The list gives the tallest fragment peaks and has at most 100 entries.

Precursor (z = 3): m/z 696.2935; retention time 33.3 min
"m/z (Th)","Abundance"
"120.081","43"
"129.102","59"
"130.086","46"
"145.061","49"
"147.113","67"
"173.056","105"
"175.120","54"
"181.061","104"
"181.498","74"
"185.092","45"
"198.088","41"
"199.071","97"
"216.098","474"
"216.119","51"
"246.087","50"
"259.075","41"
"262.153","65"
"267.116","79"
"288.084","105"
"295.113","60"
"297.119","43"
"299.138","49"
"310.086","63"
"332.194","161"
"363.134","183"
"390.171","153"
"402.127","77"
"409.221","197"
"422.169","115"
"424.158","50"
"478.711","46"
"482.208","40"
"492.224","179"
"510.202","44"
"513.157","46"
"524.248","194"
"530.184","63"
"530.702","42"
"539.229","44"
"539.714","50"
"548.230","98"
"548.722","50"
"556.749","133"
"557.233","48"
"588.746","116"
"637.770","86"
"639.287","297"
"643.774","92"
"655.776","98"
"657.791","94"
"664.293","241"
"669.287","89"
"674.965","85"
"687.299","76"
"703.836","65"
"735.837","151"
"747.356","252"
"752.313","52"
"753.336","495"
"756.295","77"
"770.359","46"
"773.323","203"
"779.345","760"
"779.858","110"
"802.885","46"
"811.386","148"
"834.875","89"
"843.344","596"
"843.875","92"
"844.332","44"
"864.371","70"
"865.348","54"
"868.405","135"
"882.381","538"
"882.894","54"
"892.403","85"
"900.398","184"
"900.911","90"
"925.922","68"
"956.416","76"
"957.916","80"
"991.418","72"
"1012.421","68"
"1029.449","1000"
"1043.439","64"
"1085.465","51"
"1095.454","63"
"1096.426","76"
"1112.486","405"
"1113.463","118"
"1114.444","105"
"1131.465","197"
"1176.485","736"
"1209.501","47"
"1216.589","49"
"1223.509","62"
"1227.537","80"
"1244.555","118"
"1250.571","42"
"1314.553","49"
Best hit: DGDNQSRPSSSLM(+15.99)GDDFSR
Certainty: 99%
PTMs: oxidation on M13
Chemical formula: C81H127N27O36S
Calculated monoisotopic mass: 2085.8658 Da
Precursor error: -3.4 ppm
Bond coverage: 13 of 18
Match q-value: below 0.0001
Source protein: GYF domain-containing protein (TGME49_298610, A0A125YK80)
Location: 872-890
Taxon: Toxoplasma gondii
Order not shown by the fragments: D1-G2, P8-S10, M13-D15
What each peak is:
ion	m/z
immonium F	120.081
a2	145.061
b2	173.056
y1	175.120
y2	262.153
b3	288.084
y7-CH4SO++	390.171
b4	402.127
y3	409.221
y7++	422.169
y8++	478.711
b5-NH3	513.157
y4	524.248
b5	530.184
b11-H2O++	557.233
y12++	657.791
parent-CH4SO+++	674.965
b13-H2O++	687.299
y13-CH4SO++	703.836
y13++	735.837
y14-CH4SO++	747.356
b7-NH3	756.295
y14-H2O++	770.359
b7	773.323
y14++	779.345
y15-NH3++	834.875
y7	843.344
y16-CH4SO++	868.405
y16++	900.398
y17-CH4SO++	925.922
y8	956.416
y17++	957.916
y9	1043.439
y10-H2O	1112.486
b11-H2O	1113.463
b11-NH3	1114.444
b11	1131.465
b12-NH3	1227.537
b12	1244.555
y12-CH4SO	1250.571
y12	1314.553

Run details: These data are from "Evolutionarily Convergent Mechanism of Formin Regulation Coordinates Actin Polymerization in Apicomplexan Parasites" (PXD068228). Sample species: Toxoplasma gondii ME49. The study asks how formin 1 (FRM1) in Toxoplasma gondii is positioned at the parasite apex and regulated during the switch from intracellular replication to motility. Proteins bound to beads, likely co-purifying with FRM1, were identified by mass spectrometry; this revealed a complex with a protein methyltransferase. The sample: strain: ME49; extract: in-gel tryptic digest. The peptides come from proteins digested with trypsin. MS instrument: Orbitrap Eclipse.